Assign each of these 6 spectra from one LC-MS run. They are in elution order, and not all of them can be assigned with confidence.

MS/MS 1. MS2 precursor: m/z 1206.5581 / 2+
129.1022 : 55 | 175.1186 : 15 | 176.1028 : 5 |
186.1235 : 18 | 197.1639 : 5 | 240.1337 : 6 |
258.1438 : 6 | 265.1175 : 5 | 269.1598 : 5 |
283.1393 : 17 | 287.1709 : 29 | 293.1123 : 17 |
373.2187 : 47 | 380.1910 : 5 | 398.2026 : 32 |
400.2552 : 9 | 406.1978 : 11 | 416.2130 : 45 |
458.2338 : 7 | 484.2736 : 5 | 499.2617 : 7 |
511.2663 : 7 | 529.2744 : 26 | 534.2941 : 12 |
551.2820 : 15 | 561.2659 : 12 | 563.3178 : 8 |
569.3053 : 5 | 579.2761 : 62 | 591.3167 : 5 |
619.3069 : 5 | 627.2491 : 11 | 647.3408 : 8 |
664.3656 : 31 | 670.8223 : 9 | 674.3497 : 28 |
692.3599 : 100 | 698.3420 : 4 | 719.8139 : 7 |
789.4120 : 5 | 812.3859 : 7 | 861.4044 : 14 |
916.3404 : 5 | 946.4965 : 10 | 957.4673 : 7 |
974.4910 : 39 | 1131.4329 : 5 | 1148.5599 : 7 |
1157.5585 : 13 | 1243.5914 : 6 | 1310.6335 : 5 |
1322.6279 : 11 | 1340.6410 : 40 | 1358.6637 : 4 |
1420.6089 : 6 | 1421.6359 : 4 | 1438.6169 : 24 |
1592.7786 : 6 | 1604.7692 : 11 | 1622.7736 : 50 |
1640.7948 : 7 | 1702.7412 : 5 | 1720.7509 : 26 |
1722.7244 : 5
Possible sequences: {"TGKEYIPGQPPLSQSSDSS(ph)PTR": 0.85, "TGKEYIPGQPPLSQSSDS(ph)SPTR": 0.10}
The site of the modification is ambiguous.
Fragment assignments for the leading candidate:
129.1022 : 55 "unknown" | 175.1186 : 15 "y1+" | 176.1028 : 5 "unknown" |
186.1235 : 18 "internal GK" | 197.1639 : 5 "unknown" | 240.1337 : 6 "internal KE-H2O" |
258.1438 : 6 "internal KE" | 265.1175 : 5 "internal EY-CO" | 269.1598 : 5 "b3-H2O+" |
283.1393 : 17 "internal PGQ" | 287.1709 : 29 "b3+" | 293.1123 : 17 "internal EY" |
373.2187 : 47 "y3+" | 380.1910 : 5 "internal PGQP" | 398.2026 : 32 "b4-H2O+" |
400.2552 : 9 "unknown" | 406.1978 : 11 "internal EYI" | 416.2130 : 45 "b4+" |
458.2338 : 7 "unknown" | 484.2736 : 5 "unknown" | 499.2617 : 7 "unknown" |
511.2663 : 7 "unknown" | 529.2744 : 26 "y5-H3PO4+" | 534.2941 : 12 "internal KEYI" |
551.2820 : 15 "a5+" | 561.2659 : 12 "b5-H2O+" | 563.3178 : 8 "unknown" |
569.3053 : 5 "unknown" | 579.2761 : 62 "b5+" | 591.3167 : 5 "unknown" |
619.3069 : 5 "unknown" | 627.2491 : 11 "y5+" | 647.3408 : 8 "unknown" |
664.3656 : 31 "a6+" | 670.8223 : 9 "y13-H3PO4++" | 674.3497 : 28 "b6-H2O+" |
692.3599 : 100 "b6+" | 698.3420 : 4 "unknown" | 719.8139 : 7 "y13++" |
789.4120 : 5 "b7+" | 812.3859 : 7 "unknown" | 861.4044 : 14 "unknown" |
916.3404 : 5 "y8+" | 946.4965 : 10 "a9+" | 957.4673 : 7 "b9-NH3+" |
974.4910 : 39 "b9+" | 1131.4329 : 5 "y10+" | 1148.5599 : 7 "unknown" |
1157.5585 : 13 "precursor-H3PO4++" | 1243.5914 : 6 "y12-H3PO4+" | 1310.6335 : 5 "unknown" |
1322.6279 : 11 "unknown" | 1340.6410 : 40 "y13-H3PO4+" | 1358.6637 : 4 "unknown" |
1420.6089 : 6 "y13-H2O+" | 1421.6359 : 4 "unknown" | 1438.6169 : 24 "y13+" |
1592.7786 : 6 "unknown" | 1604.7692 : 11 "unknown" | 1622.7736 : 50 "y16-H3PO4+" |
1640.7948 : 7 "unknown" | 1702.7412 : 5 "y16-H2O+" | 1720.7509 : 26 "y16+" |
1722.7244 : 5 "unknown"

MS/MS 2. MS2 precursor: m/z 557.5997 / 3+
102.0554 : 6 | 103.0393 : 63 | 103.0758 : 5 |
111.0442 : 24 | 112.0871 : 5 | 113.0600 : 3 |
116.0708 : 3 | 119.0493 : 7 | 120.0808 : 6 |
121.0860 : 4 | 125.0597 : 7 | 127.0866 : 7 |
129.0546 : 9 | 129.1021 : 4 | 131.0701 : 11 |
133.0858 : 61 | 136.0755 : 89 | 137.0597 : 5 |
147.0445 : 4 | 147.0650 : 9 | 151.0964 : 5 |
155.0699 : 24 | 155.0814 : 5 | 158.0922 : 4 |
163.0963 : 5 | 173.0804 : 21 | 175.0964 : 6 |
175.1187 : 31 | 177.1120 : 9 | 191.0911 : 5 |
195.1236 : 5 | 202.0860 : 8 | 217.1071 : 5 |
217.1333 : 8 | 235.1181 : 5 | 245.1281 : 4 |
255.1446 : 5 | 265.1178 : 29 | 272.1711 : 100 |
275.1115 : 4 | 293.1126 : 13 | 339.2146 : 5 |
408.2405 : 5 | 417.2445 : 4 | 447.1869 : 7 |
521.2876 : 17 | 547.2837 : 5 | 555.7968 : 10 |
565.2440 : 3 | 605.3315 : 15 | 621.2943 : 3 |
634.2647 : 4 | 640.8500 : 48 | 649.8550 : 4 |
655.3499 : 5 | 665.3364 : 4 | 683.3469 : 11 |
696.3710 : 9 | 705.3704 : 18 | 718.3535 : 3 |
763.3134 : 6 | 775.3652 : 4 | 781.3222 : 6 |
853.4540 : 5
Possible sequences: {"YEAVS(ph)PERLELER": 0.99}
Fragment assignments:
102.0554 : 6 "E immonium" | 103.0393 : 63 "unknown" | 103.0758 : 5 "unknown" |
111.0442 : 24 "unknown" | 112.0871 : 5 "R-NH3 immonium" | 113.0600 : 3 "unknown" |
116.0708 : 3 "unknown" | 119.0493 : 7 "unknown" | 120.0808 : 6 "unknown" |
121.0860 : 4 "unknown" | 125.0597 : 7 "unknown" | 127.0866 : 7 "unknown" |
129.0546 : 9 "unknown" | 129.1021 : 4 "unknown" | 131.0701 : 11 "unknown" |
133.0858 : 61 "unknown" | 136.0755 : 89 "Y immonium" | 137.0597 : 5 "unknown" |
147.0445 : 4 "unknown" | 147.0650 : 9 "unknown" | 151.0964 : 5 "unknown" |
155.0699 : 24 "unknown" | 155.0814 : 5 "unknown" | 158.0922 : 4 "y1-NH3+" |
163.0963 : 5 "unknown" | 173.0804 : 21 "unknown" | 175.0964 : 6 "unknown" |
175.1187 : 31 "y1+" | 177.1120 : 9 "unknown" | 191.0911 : 5 "unknown" |
195.1236 : 5 "unknown" | 202.0860 : 8 "unknown" | 217.1071 : 5 "unknown" |
217.1333 : 8 "unknown" | 235.1181 : 5 "unknown" | 245.1281 : 4 "unknown" |
255.1446 : 5 "unknown" | 265.1178 : 29 "a2+" | 272.1711 : 100 "unknown" |
275.1115 : 4 "unknown" | 293.1126 : 13 "b2+" | 339.2146 : 5 "unknown" |
408.2405 : 5 "y6++" | 417.2445 : 4 "y3+" | 447.1869 : 7 "unknown" |
521.2876 : 17 "y8++" | 547.2837 : 5 "unknown" | 555.7968 : 10 "y9-H3PO4++" |
565.2440 : 3 "unknown" | 605.3315 : 15 "y10-H3PO4++" | 621.2943 : 3 "unknown" |
634.2647 : 4 "unknown" | 640.8500 : 48 "y11-H3PO4++" | 649.8550 : 4 "unknown" |
655.3499 : 5 "unknown" | 665.3364 : 4 "unknown" | 683.3469 : 11 "unknown" |
696.3710 : 9 "unknown" | 705.3704 : 18 "y12-H3PO4++" | 718.3535 : 3 "unknown" |
763.3134 : 6 "unknown" | 775.3652 : 4 "unknown" | 781.3222 : 6 "unknown" |
853.4540 : 5 "unknown"

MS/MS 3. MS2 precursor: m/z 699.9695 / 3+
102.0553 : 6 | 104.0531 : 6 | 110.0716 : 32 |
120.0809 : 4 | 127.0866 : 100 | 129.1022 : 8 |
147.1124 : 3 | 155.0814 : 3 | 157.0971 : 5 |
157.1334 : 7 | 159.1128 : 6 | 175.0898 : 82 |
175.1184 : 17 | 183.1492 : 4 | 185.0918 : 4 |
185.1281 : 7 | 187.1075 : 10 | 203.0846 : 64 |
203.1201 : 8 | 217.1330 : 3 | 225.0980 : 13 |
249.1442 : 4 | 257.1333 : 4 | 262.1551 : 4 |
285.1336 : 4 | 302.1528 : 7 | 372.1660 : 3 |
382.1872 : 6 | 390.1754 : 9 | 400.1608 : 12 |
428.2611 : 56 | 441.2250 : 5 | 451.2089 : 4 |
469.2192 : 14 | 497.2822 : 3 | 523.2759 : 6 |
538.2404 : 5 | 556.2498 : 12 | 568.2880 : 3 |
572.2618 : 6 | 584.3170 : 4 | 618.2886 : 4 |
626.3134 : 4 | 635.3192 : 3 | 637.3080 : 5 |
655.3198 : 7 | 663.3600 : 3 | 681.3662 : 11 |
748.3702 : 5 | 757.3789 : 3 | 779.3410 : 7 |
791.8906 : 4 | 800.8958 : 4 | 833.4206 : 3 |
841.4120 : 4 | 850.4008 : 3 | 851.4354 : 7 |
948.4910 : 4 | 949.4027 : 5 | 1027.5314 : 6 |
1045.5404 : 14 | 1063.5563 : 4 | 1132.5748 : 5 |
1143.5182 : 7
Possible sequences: {"AMVSPFHSPPST(ph)PSS(ph)PGVR": 0.50, "AMVSPFHSPPS(ph)TPSS(ph)PGVR": 0.25, "AMVSPFHS(ph)PPSTPSS(ph)PGVR": 0.10, "AMVS(ph)PFHSPPSTPSS(ph)PGVR": 0.05}
The site of the modification is ambiguous.
Fragment assignments for the leading candidate:
102.0553 : 6 "unknown" | 104.0531 : 6 "M immonium" | 110.0716 : 32 "H immonium" |
120.0809 : 4 "F immonium" | 127.0866 : 100 "internal PG-CO" | 129.1022 : 8 "internal GV-CO" |
147.1124 : 3 "unknown" | 155.0814 : 3 "internal PG" | 157.0971 : 5 "internal GV" |
157.1334 : 7 "unknown" | 159.1128 : 6 "internal VS-CO" | 175.0898 : 82 "a2+" |
175.1184 : 17 "y1+" | 183.1492 : 4 "unknown" | 185.0918 : 4 "internal SP" |
185.1281 : 7 "unknown" | 187.1075 : 10 "internal VS" | 203.0846 : 64 "b2+" |
203.1201 : 8 "unknown" | 217.1330 : 3 "unknown" | 225.0980 : 13 "internal HS" |
249.1442 : 4 "y5-H3PO4++" | 257.1333 : 4 "unknown" | 262.1551 : 4 "unknown" |
285.1336 : 4 "internal FH" | 302.1528 : 7 "b3+" | 372.1660 : 3 "internal FHS" |
382.1872 : 6 "internal PFH" | 390.1754 : 9 "y7++" | 400.1608 : 12 "unknown" |
428.2611 : 56 "y4+" | 441.2250 : 5 "unknown" | 451.2089 : 4 "unknown" |
469.2192 : 14 "internal SPFH" | 497.2822 : 3 "y5-H3PO4+" | 523.2759 : 6 "unknown" |
538.2404 : 5 "unknown" | 556.2498 : 12 "unknown" | 568.2880 : 3 "unknown" |
572.2618 : 6 "y11-H3PO4++" | 584.3170 : 4 "y6-H3PO4+" | 618.2886 : 4 "unknown" |
626.3134 : 4 "unknown" | 635.3192 : 3 "unknown" | 637.3080 : 5 "unknown" |
655.3198 : 7 "unknown" | 663.3600 : 3 "unknown" | 681.3662 : 11 "y7-H3PO4+" |
748.3702 : 5 "unknown" | 757.3789 : 3 "unknown" | 779.3410 : 7 "y7+" |
791.8906 : 4 "unknown" | 800.8958 : 4 "unknown" | 833.4206 : 3 "unknown" |
841.4120 : 4 "unknown" | 850.4008 : 3 "unknown" | 851.4354 : 7 "unknown" |
948.4910 : 4 "unknown" | 949.4027 : 5 "unknown" | 1027.5314 : 6 "unknown" |
1045.5404 : 14 "unknown" | 1063.5563 : 4 "unknown" | 1132.5748 : 5 "unknown" |
1143.5182 : 7 "y11-H3PO4+"

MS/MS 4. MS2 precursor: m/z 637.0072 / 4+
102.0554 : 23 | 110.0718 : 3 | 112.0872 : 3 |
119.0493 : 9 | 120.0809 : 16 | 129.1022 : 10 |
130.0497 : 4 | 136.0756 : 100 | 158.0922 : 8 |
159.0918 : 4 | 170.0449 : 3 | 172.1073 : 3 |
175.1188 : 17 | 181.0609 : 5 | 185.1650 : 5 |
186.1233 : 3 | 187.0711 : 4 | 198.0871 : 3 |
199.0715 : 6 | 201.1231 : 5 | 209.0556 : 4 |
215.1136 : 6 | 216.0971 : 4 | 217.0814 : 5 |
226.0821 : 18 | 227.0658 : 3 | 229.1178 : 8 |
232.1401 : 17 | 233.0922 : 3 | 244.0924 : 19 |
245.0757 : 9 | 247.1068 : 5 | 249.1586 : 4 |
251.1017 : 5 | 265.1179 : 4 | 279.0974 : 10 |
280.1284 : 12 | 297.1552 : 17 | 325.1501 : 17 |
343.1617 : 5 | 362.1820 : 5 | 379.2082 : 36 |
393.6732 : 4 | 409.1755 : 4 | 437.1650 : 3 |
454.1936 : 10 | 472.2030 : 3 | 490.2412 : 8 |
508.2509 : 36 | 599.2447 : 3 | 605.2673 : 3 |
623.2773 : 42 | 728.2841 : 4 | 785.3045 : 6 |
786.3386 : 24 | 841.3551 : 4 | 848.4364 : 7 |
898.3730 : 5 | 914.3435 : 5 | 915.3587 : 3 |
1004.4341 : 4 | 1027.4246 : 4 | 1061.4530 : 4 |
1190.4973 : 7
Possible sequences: {"ENVEYIEREES(ph)DGEYDEFGR": 0.85, "ENVEY(ph)IEREESDGEYDEFGR": 0.05}
The site of the modification is ambiguous.
Fragment assignments for the leading candidate:
102.0554 : 23 "a1+" | 110.0718 : 3 "unknown" | 112.0872 : 3 "R-NH3 immonium" |
119.0493 : 9 "unknown" | 120.0809 : 16 "F immonium" | 129.1022 : 10 "unknown" |
130.0497 : 4 "unknown" | 136.0756 : 100 "Y immonium" | 158.0922 : 8 "y1-NH3+" |
159.0918 : 4 "unknown" | 170.0449 : 3 "unknown" | 172.1073 : 3 "unknown" |
175.1188 : 17 "y1+" | 181.0609 : 5 "unknown" | 185.1650 : 5 "unknown" |
186.1233 : 3 "unknown" | 187.0711 : 4 "internal GE" | 198.0871 : 3 "unknown" |
199.0715 : 6 "unknown" | 201.1231 : 5 "internal VE-CO" | 209.0556 : 4 "unknown" |
215.1136 : 6 "y2-NH3+" | 216.0971 : 4 "a2+" | 217.0814 : 5 "internal DE-CO" |
226.0821 : 18 "b2-H2O+" | 227.0658 : 3 "b2-NH3+" | 229.1178 : 8 "internal VE" |
232.1401 : 17 "y2+" | 233.0922 : 3 "unknown" | 244.0924 : 19 "b2+" |
245.0757 : 9 "internal DE" | 247.1068 : 5 "unknown" | 249.1586 : 4 "unknown" |
251.1017 : 5 "internal YD-CO" | 265.1179 : 4 "unknown" | 279.0974 : 10 "internal YD" |
280.1284 : 12 "unknown" | 297.1552 : 17 "unknown" | 325.1501 : 17 "b3-H2O+" |
343.1617 : 5 "b3+" | 362.1820 : 5 "y3-NH3+" | 379.2082 : 36 "y3+" |
393.6732 : 4 "y6++" | 409.1755 : 4 "unknown" | 437.1650 : 3 "unknown" |
454.1936 : 10 "b4-H2O+" | 472.2030 : 3 "b4+" | 490.2412 : 8 "y4-H2O+" |
508.2509 : 36 "y4+" | 599.2447 : 3 "unknown" | 605.2673 : 3 "y5-H2O+" |
623.2773 : 42 "y5+" | 728.2841 : 4 "unknown" | 785.3045 : 6 "unknown" |
786.3386 : 24 "y6+" | 841.3551 : 4 "unknown" | 848.4364 : 7 "unknown" |
898.3730 : 5 "unknown" | 914.3435 : 5 "unknown" | 915.3587 : 3 "unknown" |
1004.4341 : 4 "unknown" | 1027.4246 : 4 "unknown" | 1061.4530 : 4 "unknown" |
1190.4973 : 7 "unknown"

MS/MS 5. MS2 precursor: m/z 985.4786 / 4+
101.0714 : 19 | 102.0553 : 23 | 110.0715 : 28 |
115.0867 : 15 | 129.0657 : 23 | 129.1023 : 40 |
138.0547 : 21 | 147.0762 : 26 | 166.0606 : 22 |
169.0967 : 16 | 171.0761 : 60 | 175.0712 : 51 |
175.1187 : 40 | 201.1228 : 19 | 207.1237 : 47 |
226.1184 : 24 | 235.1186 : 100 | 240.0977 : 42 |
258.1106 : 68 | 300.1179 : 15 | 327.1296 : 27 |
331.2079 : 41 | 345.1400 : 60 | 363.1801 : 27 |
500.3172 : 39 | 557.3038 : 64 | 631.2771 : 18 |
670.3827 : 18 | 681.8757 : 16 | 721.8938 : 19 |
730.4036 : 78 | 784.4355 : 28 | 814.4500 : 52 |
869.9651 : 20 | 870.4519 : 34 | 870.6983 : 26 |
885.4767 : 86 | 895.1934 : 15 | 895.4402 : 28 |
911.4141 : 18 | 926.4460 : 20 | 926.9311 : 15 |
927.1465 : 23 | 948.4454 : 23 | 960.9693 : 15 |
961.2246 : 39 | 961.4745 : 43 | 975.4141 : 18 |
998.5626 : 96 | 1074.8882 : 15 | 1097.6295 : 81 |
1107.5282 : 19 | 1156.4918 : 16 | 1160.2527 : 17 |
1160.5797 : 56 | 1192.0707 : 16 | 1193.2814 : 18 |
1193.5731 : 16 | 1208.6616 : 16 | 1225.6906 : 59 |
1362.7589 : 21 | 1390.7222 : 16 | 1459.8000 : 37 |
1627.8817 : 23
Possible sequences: {"SSTS(ph)PC(cam)GTSKSPNREWEVLQPAPHQVITNLPEGVR": 0.40, "SSTSPC(cam)GTSKS(ph)PNREWEVLQPAPHQVITNLPEGVR": 0.15, "SST(ph)SPC(cam)GTSKSPNREWEVLQPAPHQVITNLPEGVR": 0.15, "SSTSPC(cam)GTS(ph)KSPNREWEVLQPAPHQVITNLPEGVR": 0.05}
The site of the modification is ambiguous.
Fragment assignments for the leading candidate:
101.0714 : 19 "Q immonium" | 102.0553 : 23 "E immonium" | 110.0715 : 28 "H immonium" |
115.0867 : 15 "unknown" | 129.0657 : 23 "unknown" | 129.1023 : 40 "unknown" |
138.0547 : 21 "unknown" | 147.0762 : 26 "a2+" | 166.0606 : 22 "unknown" |
169.0967 : 16 "internal PA" | 171.0761 : 60 "unknown" | 175.0712 : 51 "b2+" |
175.1187 : 40 "y1+" | 201.1228 : 19 "unknown" | 207.1237 : 47 "internal PH-CO" |
226.1184 : 24 "internal QP" | 235.1186 : 100 "internal PH" | 240.0977 : 42 "unknown" |
258.1106 : 68 "b3-H2O+" | 300.1179 : 15 "unknown" | 327.1296 : 27 "unknown" |
331.2079 : 41 "y3+" | 345.1400 : 60 "b4-H3PO4+" | 363.1801 : 27 "internal PHQ" |
500.3172 : 39 "unknown" | 557.3038 : 64 "y5+" | 631.2771 : 18 "unknown" |
670.3827 : 18 "y6+" | 681.8757 : 16 "y12++" | 721.8938 : 19 "y13-NH3++" |
730.4036 : 78 "y13++" | 784.4355 : 28 "y7+" | 814.4500 : 52 "y15++" |
869.9651 : 20 "y16-NH3++" | 870.4519 : 34 "unknown" | 870.6983 : 26 "unknown" |
885.4767 : 86 "y8+" | 895.1934 : 15 "unknown" | 895.4402 : 28 "unknown" |
911.4141 : 18 "unknown" | 926.4460 : 20 "unknown" | 926.9311 : 15 "unknown" |
927.1465 : 23 "unknown" | 948.4454 : 23 "unknown" | 960.9693 : 15 "unknown" |
961.2246 : 39 "unknown" | 961.4745 : 43 "unknown" | 975.4141 : 18 "b10-H3PO4+" |
998.5626 : 96 "y9+" | 1074.8882 : 15 "unknown" | 1097.6295 : 81 "y10+" |
1107.5282 : 19 "unknown" | 1156.4918 : 16 "b20++" | 1160.2527 : 17 "unknown" |
1160.5797 : 56 "unknown" | 1192.0707 : 16 "unknown" | 1193.2814 : 18 "unknown" |
1193.5731 : 16 "unknown" | 1208.6616 : 16 "y11-NH3+" | 1225.6906 : 59 "y11+" |
1362.7589 : 21 "y12+" | 1390.7222 : 16 "unknown" | 1459.8000 : 37 "y13+" |
1627.8817 : 23 "y15+"

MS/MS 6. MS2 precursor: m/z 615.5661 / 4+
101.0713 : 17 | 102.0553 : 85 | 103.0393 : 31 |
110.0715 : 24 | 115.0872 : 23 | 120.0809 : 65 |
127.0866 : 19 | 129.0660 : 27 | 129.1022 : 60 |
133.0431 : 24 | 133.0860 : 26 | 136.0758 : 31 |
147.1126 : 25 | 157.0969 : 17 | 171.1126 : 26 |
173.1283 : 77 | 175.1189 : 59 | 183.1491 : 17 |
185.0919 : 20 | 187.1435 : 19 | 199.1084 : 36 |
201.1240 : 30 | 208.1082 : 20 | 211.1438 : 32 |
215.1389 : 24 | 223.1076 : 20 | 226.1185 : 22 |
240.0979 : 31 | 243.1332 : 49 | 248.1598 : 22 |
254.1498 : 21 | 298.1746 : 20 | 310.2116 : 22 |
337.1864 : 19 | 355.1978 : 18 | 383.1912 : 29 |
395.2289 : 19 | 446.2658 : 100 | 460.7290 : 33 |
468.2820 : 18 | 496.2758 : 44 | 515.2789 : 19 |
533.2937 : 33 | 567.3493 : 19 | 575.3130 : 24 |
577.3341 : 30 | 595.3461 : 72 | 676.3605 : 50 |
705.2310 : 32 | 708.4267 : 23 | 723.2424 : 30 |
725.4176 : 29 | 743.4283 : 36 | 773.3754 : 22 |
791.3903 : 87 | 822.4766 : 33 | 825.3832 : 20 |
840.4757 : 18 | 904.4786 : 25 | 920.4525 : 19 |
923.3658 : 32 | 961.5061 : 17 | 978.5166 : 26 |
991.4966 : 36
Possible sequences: {"TPSPLVLEGTIEQSS(ph)PPLSPTTK": 0.55, "TPSPLVLEGTIEQS(ph)SPPLSPTTK": 0.20, "TPSPLVLEGTIEQSSPPLS(ph)PTTK": 0.20}
The site of the modification is ambiguous.
Fragment assignments for the leading candidate:
101.0713 : 17 "Q immonium" | 102.0553 : 85 "E immonium" | 103.0393 : 31 "unknown" |
110.0715 : 24 "unknown" | 115.0872 : 23 "unknown" | 120.0809 : 65 "unknown" |
127.0866 : 19 "unknown" | 129.0660 : 27 "unknown" | 129.1022 : 60 "y1-H2O+" |
133.0431 : 24 "unknown" | 133.0860 : 26 "unknown" | 136.0758 : 31 "unknown" |
147.1126 : 25 "y1+" | 157.0969 : 17 "unknown" | 171.1126 : 26 "a2+" |
173.1283 : 77 "unknown" | 175.1189 : 59 "unknown" | 183.1491 : 17 "unknown" |
185.0919 : 20 "unknown" | 187.1435 : 19 "unknown" | 199.1084 : 36 "b2+" |
201.1240 : 30 "unknown" | 208.1082 : 20 "unknown" | 211.1438 : 32 "unknown" |
215.1389 : 24 "unknown" | 223.1076 : 20 "unknown" | 226.1185 : 22 "unknown" |
240.0979 : 31 "unknown" | 243.1332 : 49 "unknown" | 248.1598 : 22 "y2+" |
254.1498 : 21 "unknown" | 298.1746 : 20 "internal SPL" | 310.2116 : 22 "internal PLV" |
337.1864 : 19 "unknown" | 355.1978 : 18 "a4+" | 383.1912 : 29 "b4+" |
395.2289 : 19 "internal PSPL" | 446.2658 : 100 "y4+" | 460.7290 : 33 "unknown" |
468.2820 : 18 "a5+" | 496.2758 : 44 "b5+" | 515.2789 : 19 "y5-H2O+" |
533.2937 : 33 "y5+" | 567.3493 : 19 "a6+" | 575.3130 : 24 "unknown" |
577.3341 : 30 "b6-H2O+" | 595.3461 : 72 "b6+" | 676.3605 : 50 "unknown" |
705.2310 : 32 "unknown" | 708.4267 : 23 "b7+" | 723.2424 : 30 "unknown" |
725.4176 : 29 "y7-H2O+" | 743.4283 : 36 "y7+" | 773.3754 : 22 "unknown" |
791.3903 : 87 "unknown" | 822.4766 : 33 "y8-H2O+" | 825.3832 : 20 "unknown" |
840.4757 : 18 "y8+" | 904.4786 : 25 "unknown" | 920.4525 : 19 "unknown" |
923.3658 : 32 "unknown" | 961.5061 : 17 "unknown" | 978.5166 : 26 "unknown" |
991.4966 : 36 "unknown"

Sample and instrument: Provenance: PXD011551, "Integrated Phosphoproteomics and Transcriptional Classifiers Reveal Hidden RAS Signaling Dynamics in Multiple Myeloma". The sample under study is from Homo sapiens. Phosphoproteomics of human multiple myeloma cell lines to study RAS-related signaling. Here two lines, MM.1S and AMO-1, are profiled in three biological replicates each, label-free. Sample details: health: multiple myeloma; strain: AMO-1; extract: phosphopeptide enrichment (Fe3+-IMAC). Protease used: trypsin. The fragmentation method was HCD, and the measurements were made on Q Exactive Plus.